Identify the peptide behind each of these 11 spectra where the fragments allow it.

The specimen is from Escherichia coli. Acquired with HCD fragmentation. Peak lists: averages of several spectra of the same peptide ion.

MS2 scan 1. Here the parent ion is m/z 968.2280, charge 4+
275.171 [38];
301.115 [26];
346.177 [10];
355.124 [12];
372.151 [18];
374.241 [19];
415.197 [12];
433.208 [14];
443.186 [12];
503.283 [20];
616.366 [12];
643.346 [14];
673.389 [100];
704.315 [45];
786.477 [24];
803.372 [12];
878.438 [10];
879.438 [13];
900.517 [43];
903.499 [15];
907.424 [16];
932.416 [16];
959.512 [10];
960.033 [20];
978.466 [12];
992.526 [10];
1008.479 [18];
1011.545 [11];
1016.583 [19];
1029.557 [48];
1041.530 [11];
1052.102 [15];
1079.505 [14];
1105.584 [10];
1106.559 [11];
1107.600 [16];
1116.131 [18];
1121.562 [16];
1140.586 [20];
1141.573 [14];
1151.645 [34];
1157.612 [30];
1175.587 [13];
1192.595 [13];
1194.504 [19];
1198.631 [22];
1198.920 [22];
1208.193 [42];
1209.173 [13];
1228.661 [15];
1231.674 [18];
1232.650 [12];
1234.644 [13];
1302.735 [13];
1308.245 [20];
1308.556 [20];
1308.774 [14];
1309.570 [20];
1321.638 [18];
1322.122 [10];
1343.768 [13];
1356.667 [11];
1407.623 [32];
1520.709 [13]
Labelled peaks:
673.389  y7+
1029.557  y10+
900.517  y9+
275.171  y3+
1407.623  b12+
1157.612  y11+
786.477  y8+
503.283  y5+
1309.570  b11+ isotope
1140.586  y11-NH3+
1308.556  b11+
374.241  y4+
1194.504  b10+
372.151  internal QEN
1321.638  b24++
932.416  b8+
1228.661  y12+
433.208  b4+
1141.573  y11-NH3+ isotope
643.346  b6+
1192.595  b22++
1175.587  y23++
1520.709  b13+
616.366  y6+
443.186  internal AQEN
803.372  b7+
415.197  b4-H2O+
1011.545  y10-H2O+
1041.530  b18++
1322.122  b24++ isotope
346.177  b3+
Likeliest peptide: PFTSPLC[Carbamidomethyl]EFDNVLLTPHIGGSTQ[Deamidated]EAQENIGLEVAGK
ID confidence: fairly confident
Elemental formula: C170H265N43O58S | Share of listed intensity explained: 54% | Order taken from the database: P1-T3, P5-L6, F9-D10, L14-I18, G19-T22, Q23-E24, A34-K36

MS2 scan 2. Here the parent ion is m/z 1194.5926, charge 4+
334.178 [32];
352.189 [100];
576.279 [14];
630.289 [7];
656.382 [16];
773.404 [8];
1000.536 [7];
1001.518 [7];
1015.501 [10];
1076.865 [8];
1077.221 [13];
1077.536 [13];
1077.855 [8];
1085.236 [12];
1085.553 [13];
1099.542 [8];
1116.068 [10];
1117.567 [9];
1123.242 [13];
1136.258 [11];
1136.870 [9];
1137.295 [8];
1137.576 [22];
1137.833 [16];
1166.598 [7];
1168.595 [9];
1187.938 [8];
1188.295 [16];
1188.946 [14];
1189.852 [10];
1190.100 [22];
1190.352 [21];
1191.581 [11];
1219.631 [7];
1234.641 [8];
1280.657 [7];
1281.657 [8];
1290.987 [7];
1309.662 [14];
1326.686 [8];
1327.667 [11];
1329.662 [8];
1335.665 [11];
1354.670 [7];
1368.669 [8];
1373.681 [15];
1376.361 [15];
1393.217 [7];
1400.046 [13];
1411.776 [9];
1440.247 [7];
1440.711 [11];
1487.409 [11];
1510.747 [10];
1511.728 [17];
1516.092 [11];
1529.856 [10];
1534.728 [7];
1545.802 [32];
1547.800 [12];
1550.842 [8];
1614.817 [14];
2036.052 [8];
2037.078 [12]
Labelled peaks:
1545.802  y14+
1137.576  y42++++
1190.352  p-NH3++++
656.382  y6+
1137.833  y42++++ isotope
1376.361  y38+++
1309.662  y36+++
1077.536  b30+++
1400.046  y39+++
1487.409  y41+++
1335.665  y12+
1326.686  y25++
1234.641  y23++
773.404  y14++
1077.855  b30+++ isotope
1000.536  y9+
Likeliest peptide: N[Deamidated]LSN[Deamidated]FASLGSEC[Carbamidomethyl]TVDRELKALAQAMHQAGKPLGFMC[Carbamidomethyl]IAPAMLPK
ID confidence: fairly confident
Elemental formula: C207H336N56O63S5 | Share of listed intensity explained: 27% | Order taken from the database: N1-L2, N4-F5, S7-L8, G9-K19, A20-L21, A22-K30, P31-L32, G33-M35, C36-A38, P39-K44

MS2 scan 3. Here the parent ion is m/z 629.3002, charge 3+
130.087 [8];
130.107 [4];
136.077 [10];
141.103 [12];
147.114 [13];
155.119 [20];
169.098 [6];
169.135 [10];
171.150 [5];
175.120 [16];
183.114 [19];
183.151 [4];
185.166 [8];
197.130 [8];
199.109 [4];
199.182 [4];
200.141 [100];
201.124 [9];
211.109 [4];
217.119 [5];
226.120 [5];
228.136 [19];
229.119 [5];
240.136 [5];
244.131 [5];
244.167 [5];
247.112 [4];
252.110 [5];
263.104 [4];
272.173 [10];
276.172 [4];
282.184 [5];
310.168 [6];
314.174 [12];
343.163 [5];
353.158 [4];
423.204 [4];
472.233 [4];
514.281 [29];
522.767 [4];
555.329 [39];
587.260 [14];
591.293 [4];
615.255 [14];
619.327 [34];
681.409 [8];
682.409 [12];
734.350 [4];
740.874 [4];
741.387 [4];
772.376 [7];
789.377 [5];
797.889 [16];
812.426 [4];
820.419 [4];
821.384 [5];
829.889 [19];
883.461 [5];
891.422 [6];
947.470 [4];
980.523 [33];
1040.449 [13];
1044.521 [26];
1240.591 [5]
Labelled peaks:
200.141  a2+
555.329  y5-CH4SO+
619.327  y5+
980.523  y10-CH4SO+
1044.521  y10+
829.889  y15++
228.136  b2+
175.120  y1+
797.889  y15-CH4SO++
772.376  y14++
310.168  y5++
883.461  y9-CH4SO+
343.163  b3+
240.136  internal PAA
741.387  y7-CH4SO+
211.109  b2-NH3+
812.426  y8-CH4SO+
947.470  y9+
353.158  internal TNH
591.293  y16+++
423.204  y3+
522.767  y10++
734.350  y6+
Likeliest peptide: NIDFTNHPAAADPVTM[Oxidation]R
ID confidence: confident
Elemental formula: C80H124N24O27S | Share of listed intensity explained: 52% | Order taken from the database: F4-H7, P13-V14, T15-M16

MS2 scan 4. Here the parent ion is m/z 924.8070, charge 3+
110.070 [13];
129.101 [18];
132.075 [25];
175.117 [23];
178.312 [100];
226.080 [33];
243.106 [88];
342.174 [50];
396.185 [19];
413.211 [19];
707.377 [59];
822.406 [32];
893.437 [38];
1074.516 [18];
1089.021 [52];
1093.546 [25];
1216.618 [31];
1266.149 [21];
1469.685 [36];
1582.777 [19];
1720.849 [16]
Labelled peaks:
243.106  b2+
707.377  y6+
342.174  b3+
893.437  y8+
1469.685  y13+
226.080  b2-NH3+
822.406  y7+
1093.546  y10+
175.117  y1+
413.211  b4+
396.185  b4-NH3+
1582.777  y14+
1074.516  y19++
110.070  imm(H)
Likeliest peptide: NQVALVSQNVHLFNDTVAN[Deamidated]NIAYAR
ID confidence: fairly confident
Elemental formula: C121H190N36O39 | Share of listed intensity explained: 64% | Order taken from the database: N1-Q2, L5-V6, S7-H11, F13-D15, T16-V17, N20-A24

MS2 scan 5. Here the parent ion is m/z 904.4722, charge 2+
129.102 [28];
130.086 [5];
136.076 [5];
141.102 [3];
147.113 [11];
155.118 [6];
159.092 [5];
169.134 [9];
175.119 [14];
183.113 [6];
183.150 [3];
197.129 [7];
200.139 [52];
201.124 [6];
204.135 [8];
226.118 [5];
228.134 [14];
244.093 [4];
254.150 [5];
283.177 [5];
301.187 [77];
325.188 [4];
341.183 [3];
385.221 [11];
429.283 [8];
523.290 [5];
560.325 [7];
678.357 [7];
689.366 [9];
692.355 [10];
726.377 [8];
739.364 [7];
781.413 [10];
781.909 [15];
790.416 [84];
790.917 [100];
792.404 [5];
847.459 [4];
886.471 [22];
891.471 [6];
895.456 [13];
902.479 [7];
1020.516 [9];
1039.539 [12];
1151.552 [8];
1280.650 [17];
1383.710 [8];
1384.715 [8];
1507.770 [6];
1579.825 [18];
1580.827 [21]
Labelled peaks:
790.917  y15++ isotope
790.416  y15++
301.187  y3+
129.102  y1-H2O+
1580.827  y15+ isotope
1579.825  y15+
781.909  y15-NH3++
895.456  p-H2O++
1039.539  y9+
147.113  y1+
781.413  y15-H2O++
692.355  y13++
169.134  internal PV-CO
689.366  y6+
1020.516  b10+
1384.715  y13+ isotope
429.283  y4+
204.135  y2+
1383.710  y13+
197.129  internal PV
560.325  y5+
902.479  y8+
201.124  a2+
1507.770  b14+
254.150  internal PVG
130.086  y1-NH3+
283.177  y3-H2O+
341.183  internal PVGS
Likeliest peptide: N[Deamidated]IPVGSTVHNVEMKPGK
ID confidence: fairly confident
Other contenders: NIPVGSTVHN[Deamidated]VEMKPGK (doubtful)
These differ only in where the modification sits.
Elemental formula: C78H130N22O25S | Share of listed intensity explained: 70% | Order taken from the database: N1-I2, P3-V4, G5-V8

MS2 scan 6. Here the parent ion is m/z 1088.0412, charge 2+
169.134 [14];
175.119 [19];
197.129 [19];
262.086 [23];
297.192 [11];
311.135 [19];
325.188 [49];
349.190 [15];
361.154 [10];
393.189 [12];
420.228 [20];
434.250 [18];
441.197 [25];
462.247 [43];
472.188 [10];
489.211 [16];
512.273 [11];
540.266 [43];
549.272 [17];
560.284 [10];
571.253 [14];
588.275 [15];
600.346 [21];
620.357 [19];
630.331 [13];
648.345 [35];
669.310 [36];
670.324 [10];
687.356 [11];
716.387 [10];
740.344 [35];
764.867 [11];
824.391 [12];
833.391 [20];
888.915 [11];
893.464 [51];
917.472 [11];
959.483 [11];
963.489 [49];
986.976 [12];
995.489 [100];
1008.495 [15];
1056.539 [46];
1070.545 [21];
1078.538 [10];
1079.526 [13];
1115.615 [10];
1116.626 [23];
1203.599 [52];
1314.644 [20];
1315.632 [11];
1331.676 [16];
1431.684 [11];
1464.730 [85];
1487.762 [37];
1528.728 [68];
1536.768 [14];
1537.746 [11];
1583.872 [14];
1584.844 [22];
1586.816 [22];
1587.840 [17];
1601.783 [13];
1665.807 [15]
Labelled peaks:
1203.599  y13+
262.086  b2+
1314.644  y14-H2O+
1587.840  y17+
489.211  b5+
588.275  b6+
571.253  b6-NH3+
1079.526  p-NH3++
1315.632  y14-NH3+
959.483  y11+
1431.684  y15+
687.356  b7+
361.154  b3+
716.387  y8+
472.188  b5-NH3+
560.284  a6+
670.324  b7-NH3+
Likeliest peptide: NM[Oxidation]VGAVVGVQ[Deamidated]PFGGEGLSGTGPK
ID confidence: tentative
Other contenders: N[Deamidated]M[Oxidation]VGAVVGVQPFGGEGLSGTGPK (doubtful)
These differ only in where the modification sits.

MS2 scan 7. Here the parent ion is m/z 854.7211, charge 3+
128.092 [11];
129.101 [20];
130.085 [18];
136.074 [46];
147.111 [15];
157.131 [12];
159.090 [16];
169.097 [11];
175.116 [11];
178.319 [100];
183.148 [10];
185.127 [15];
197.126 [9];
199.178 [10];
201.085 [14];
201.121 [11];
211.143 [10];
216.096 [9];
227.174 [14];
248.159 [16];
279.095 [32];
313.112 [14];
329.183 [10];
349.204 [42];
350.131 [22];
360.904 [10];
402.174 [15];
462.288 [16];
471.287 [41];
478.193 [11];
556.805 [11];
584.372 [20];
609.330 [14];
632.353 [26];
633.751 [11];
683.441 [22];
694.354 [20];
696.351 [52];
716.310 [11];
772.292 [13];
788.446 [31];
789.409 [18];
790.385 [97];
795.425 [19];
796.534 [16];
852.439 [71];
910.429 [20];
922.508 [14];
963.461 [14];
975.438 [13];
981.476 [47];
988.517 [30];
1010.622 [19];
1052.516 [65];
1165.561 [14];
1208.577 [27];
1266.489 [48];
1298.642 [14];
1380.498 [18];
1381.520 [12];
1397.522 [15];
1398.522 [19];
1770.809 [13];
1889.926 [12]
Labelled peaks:
852.439  y8+
1052.516  y10+
696.351  y6+
1266.489  b11+
981.476  y9+
136.074  imm(Y)
349.204  y3+
788.446  y8-CH4SO+
988.517  y10-CH4SO+
632.353  y6-CH4SO+
350.131  internal AYD
129.101  y1-H2O+
795.425  y7+
1398.522  b12+ isotope
130.085  y1-NH3+
1380.498  b12-NH3+
248.159  y2+
159.090  imm(W)
462.288  y4+
147.111  y1+
1397.522  b12+
313.112  b3-H2O+
609.330  y5+
963.461  y9-H2O+
772.292  b7-NH3+
1381.520  b12-NH3+ isotope
478.193  internal QAYD
Likeliest peptide: N[Deamidated]SQTGNWQAYDMIAEGVSM[Oxidation]ITTK
ID confidence: leaning
Other contenders: NSQTGN[Deamidated]WQAYDMIAEGVSM[Oxidation]ITTK (doubtful)
These differ only in where the modification sits.

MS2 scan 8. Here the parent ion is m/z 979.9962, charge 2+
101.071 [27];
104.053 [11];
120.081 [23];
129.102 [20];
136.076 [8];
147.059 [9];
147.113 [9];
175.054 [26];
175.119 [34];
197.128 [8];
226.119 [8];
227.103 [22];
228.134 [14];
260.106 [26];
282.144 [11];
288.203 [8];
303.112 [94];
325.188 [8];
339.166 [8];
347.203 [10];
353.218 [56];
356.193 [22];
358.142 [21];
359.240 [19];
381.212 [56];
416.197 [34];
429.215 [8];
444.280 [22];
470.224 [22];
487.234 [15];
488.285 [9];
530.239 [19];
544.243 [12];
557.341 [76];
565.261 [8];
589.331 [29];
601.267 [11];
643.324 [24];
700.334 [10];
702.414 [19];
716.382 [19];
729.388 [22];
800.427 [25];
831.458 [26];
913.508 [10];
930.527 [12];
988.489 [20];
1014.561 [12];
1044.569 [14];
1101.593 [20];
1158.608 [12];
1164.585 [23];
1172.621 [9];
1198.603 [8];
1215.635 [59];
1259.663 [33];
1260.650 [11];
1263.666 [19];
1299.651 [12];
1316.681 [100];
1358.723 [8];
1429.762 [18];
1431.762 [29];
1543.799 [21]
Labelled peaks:
1316.681  y12+
1215.635  y11+
175.119  y1+
589.331  y5+
831.458  y7+
1543.799  y14+
702.414  y6+
359.240  y3+
1429.762  y13+
1044.569  y9+
228.134  internal LN
1158.608  y10+
930.527  y8+
1299.651  y12-NH3+
104.053  imm(M)
913.508  y8-NH3+
488.285  y4+
1198.603  y11-NH3+
288.203  y2+
Likeliest peptide: [Acetyl]-MQ[Deamidated]LNITGNNVEITEALR
ID confidence: fairly confident
Other contenders: [Acetyl]-MQLN[Deamidated]ITGNNVEITEALR (doubtful)
These differ only in where the modification sits.
Elemental formula: C82H139N23O30S | Share of listed intensity explained: 31% | Order taken from the database: M1-L3

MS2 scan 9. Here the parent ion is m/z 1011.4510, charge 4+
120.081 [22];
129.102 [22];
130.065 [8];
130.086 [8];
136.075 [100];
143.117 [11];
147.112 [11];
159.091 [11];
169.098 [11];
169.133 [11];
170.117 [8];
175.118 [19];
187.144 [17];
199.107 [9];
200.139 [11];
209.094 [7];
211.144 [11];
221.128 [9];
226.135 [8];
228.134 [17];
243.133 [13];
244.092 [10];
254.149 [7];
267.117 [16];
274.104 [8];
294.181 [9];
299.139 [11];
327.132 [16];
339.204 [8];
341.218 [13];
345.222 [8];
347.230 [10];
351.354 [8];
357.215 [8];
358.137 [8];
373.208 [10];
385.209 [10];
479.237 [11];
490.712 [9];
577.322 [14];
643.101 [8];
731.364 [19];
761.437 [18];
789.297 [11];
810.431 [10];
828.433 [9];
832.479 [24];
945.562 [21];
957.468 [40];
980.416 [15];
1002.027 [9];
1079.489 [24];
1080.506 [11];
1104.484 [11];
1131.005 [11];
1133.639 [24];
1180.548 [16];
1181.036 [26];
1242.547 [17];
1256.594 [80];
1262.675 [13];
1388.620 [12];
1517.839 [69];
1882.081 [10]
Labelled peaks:
136.075  imm(Y)
1256.594  y12+
957.468  y9+
1079.489  b9+
731.364  y7+
175.118  y1+
1242.547  b10+
267.117  a2+
980.416  b8+
1131.005  y20++
1080.506  b9+ isotope
479.237  y9++
490.712  b8++
345.222  y3+
Likeliest peptide: MYGEKQENVYYYITTLN[Deamidated]EN[Deamidated]YHMPAMPEGAEEGIR
ID confidence: fairly confident
Elemental formula: C178H260N42O60S3 | Share of listed intensity explained: 36% | Order taken from the database: M1-N8, Y11-T14, T15-M22, P23-M25, P26-E27, G28-E31, G32-I33

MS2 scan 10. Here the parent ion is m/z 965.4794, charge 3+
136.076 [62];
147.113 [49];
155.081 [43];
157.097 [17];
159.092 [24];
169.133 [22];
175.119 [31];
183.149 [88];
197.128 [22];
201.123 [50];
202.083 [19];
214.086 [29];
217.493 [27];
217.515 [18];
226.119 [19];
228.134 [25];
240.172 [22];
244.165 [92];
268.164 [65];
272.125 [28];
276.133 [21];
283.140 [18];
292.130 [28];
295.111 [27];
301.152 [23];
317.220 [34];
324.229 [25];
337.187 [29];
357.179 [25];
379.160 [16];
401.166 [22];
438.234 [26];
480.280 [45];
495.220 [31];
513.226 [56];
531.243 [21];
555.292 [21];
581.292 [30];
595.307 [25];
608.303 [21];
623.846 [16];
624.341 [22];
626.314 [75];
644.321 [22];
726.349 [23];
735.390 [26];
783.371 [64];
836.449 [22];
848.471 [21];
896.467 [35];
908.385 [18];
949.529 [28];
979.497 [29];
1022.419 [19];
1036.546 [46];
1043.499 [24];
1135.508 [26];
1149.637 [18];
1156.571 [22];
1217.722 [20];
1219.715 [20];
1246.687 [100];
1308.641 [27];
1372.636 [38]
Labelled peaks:
1246.687  y11+
244.165  y2+
268.164  internal PLG
136.076  imm(Y)
513.226  b5-H2O+
147.113  y1+
1036.546  y9+
272.125  internal GVD
1135.508  b10+
735.390  y6+
357.179  internal NLE
324.229  internal IPL
301.152  b3+
624.341  y11++ isotope
401.166  internal EGVD
531.243  b5+
848.471  y7+
1022.419  b9+
202.083  b2+
283.140  b3-H2O+
908.385  b8+
1149.637  y10+
623.846  y11++
379.160  internal SQY
Likeliest peptide: NSVETM[Oxidation]MVNLEGVDIPLGMISQYLPK
ID confidence: fairly confident
Elemental formula: C126H208N30O41S3 | Share of listed intensity explained: 40% | Order taken from the database: N1-S2, E4-T5, M6-V8, E11-I15, G18-M19, S21-L24

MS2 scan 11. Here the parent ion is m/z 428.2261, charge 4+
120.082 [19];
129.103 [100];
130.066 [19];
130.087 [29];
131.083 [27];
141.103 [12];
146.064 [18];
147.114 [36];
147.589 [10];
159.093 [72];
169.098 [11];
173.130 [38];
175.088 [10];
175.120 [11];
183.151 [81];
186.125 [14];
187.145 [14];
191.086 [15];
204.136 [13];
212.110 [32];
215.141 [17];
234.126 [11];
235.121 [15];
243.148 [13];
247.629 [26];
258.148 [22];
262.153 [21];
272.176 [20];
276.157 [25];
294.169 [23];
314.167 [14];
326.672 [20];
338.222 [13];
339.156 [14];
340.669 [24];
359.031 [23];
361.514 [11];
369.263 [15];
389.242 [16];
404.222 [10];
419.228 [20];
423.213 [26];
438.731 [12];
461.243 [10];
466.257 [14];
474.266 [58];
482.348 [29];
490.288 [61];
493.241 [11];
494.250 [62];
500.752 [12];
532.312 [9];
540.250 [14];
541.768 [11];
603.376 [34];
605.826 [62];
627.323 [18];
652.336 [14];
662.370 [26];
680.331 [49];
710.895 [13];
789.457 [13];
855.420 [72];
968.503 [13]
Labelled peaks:
129.103  y1-H2O+
855.420  y9+
605.826  y13++
474.266  y15+++
147.114  y1+
130.087  y1-NH3+
662.370  y14++
258.148  y3-NH3+
419.228  y5+
627.323  y7+
191.086  a2+
314.167  y7++
186.125  y2-H2O+
710.895  y15++
968.503  y10+
243.148  internal GGK
204.136  y2+
404.222  y13+++
Likeliest peptide: MSAPIGGKLPMHASGAGK
ID confidence: confident
Elemental formula: C73H124N22O21S2 | Share of listed intensity explained: 34% | Order taken from the database: M1-A3, G6-K8, P10-M11, H12-A13, S14-A16